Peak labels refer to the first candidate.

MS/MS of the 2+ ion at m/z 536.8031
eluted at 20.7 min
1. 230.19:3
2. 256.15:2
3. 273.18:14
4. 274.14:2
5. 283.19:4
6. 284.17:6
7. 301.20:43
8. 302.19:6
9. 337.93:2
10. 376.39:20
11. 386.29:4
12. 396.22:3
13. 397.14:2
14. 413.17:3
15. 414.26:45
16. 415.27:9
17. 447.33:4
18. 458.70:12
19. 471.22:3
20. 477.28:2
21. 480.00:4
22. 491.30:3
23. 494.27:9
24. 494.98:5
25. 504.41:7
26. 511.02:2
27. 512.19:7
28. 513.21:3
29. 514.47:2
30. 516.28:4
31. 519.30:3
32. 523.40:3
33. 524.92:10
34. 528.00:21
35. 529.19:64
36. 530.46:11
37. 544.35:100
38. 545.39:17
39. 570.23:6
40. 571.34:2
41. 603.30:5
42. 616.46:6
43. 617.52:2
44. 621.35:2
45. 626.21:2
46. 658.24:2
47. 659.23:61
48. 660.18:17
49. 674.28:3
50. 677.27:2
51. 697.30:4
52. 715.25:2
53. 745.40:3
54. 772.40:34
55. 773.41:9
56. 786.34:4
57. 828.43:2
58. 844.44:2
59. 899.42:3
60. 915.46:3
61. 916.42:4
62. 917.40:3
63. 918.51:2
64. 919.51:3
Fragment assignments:
376.39,y(1)
447.33,y(2)
544.35,y(3)
659.23,y(4)
772.40,y(5)
301.20,b(2)
414.26,b(3)
529.19,b(4)
697.30,b(6)
283.19,b(2)-H2O
284.17,b(2)-NH3
396.22,b(3)-H2O
512.19,b(4)-NH3
273.18,a(2)
386.29,a(3)
528.00,parent-H2O++
415.27,b(3) isotope
513.21,b(4)-NH3 isotope
545.39,y(3) isotope
660.18,y(4) isotope
773.41,y(5) isotope
Peptide call: NWLDPAK(tmt)
Certainty: very high, 99%
Alternatives: none in contention
Formula: C47[13C]4H78N11[15N]O13
Precursor error: +0.1 ppm
Explained intensity: 75%
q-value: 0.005
Order not fixed by the main ion series: N1-W2

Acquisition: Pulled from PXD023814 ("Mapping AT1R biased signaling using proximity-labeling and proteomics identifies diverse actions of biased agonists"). Sample source (organism): Homo sapiens. The study maps proteins near the angiotensin II type 1 receptor (AT1R) after stimulation with six ligands of different bias (full agonist, partial agonist, G protein-biased and beta-arrestin-biased agonists) at 90 s, 10 min and 60 min, using APEX peroxidase proximity labeling in receptor-overexpressing cells. Biotinylated proteins were enriched and quantified by multiplexed TMT proteomics, with four independent experiments per time point. The sample: material: cells (streptavidin-enriched proximity-labeled proteins); genotype: doxycycline-inducible AT1R-APEX overexpression; extract: biotin-streptavidin enrichment; method: TMT multiplexed labeling, Orbitrap. The digestion used trypsin. Peptides were fragmented with CID. Fragment masses are of low resolution, good to about 0.5 m/z.